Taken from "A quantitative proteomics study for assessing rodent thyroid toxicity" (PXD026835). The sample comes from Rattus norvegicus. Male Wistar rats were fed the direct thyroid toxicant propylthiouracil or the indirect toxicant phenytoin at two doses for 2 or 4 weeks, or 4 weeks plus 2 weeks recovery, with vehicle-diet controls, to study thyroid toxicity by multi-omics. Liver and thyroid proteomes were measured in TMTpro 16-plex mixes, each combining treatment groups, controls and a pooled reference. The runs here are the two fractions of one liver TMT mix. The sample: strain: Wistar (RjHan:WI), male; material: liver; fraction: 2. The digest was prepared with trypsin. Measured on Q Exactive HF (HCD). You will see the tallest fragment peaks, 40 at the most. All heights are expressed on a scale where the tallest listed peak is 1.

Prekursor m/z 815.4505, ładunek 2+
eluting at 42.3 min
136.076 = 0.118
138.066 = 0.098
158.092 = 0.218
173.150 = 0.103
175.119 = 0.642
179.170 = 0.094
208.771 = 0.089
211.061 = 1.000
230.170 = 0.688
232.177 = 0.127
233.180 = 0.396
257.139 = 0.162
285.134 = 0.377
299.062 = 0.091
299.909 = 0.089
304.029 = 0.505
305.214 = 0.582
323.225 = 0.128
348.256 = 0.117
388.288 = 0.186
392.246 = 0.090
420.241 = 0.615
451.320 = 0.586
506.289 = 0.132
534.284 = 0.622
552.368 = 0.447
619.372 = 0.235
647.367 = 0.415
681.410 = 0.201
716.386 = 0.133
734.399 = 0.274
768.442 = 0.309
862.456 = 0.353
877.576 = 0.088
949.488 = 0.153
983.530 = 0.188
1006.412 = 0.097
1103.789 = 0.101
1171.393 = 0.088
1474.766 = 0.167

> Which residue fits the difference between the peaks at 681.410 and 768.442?
The gap equals 87.032 and corresponds to serine (S), which has a residue mass of 87.032.

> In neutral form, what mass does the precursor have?
1628.886 Da, found by subtracting 1.00728 from the m/z and multiplying the difference by 2.

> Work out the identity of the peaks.
b2 = 534.28 | b1 = 420.24 | y1 = 451.32 | cleaved tag = 305.21 | y2 = 552.37 | b3 = 647.37 | b5 = 862.46 | y4 = 768.44 | b4 = 734.40 | a3 = 619.37 | y3 = 681.41 | y6 = 983.53 | b6 = 949.49 | b4-H2O = 716.39 | a2 = 506.29 | a1 = 392.25

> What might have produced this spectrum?
  [TMTpro]-DNLSQSETK[TMTpro], near certain

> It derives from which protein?
Nucleoprotein TPR (Tpr, F1MA98), residues 1480 to 1488.